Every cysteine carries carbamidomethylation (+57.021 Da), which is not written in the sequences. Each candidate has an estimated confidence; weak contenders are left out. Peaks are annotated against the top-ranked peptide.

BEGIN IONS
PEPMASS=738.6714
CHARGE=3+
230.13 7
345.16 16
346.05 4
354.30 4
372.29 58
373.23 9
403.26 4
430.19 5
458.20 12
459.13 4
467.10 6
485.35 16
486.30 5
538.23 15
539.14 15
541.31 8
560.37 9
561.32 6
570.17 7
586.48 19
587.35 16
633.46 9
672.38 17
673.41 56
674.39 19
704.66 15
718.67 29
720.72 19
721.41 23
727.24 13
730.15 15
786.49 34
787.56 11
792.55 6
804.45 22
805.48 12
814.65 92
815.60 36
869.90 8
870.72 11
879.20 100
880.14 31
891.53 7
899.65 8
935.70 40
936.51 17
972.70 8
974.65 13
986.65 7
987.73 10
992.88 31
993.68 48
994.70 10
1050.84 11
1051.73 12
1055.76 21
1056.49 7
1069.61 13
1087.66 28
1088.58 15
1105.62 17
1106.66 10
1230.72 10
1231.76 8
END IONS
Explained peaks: {"560.37": "y5", "633.46": "y10++", "814.65": "y13++ +FNT", "879.20": "y14++ +E", "586.48": "y14+++", "935.70": "y15++ +L", "992.88": "y16++ +D", "230.13": "b2 +[+27.9949]-NS", "345.16": "b3 +D", "458.20": "b4 +L", "372.29": "y3-NH3", "485.35": "y4-H2O", "570.17": "b5-NH3", "430.19": "a4", "373.23": "y3-NH3 M+1", "459.13": "b4 M+1"}
Best hit: [+27.9949]-NSDLEFNTFWDEKGNEIK
ID confidence: less likely
Competing matches: NS[+27.9949]DLEFNTFWDEKGNEIK [less likely]
The site of the modification is ambiguous.
Neutral mass: 2212.992 Da

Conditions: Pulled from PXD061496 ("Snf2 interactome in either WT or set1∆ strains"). Source species: Saccharomyces cerevisiae. Sample conditions: material: Snf2-GFP affinity purification; extract: GFP nanobody pull-down, in-gel trypsin digest. Digestion protease: trypsin. Mass spectrometer used: Orbitrap Fusion. Expect fragment mass errors of up to 0.5 m/z.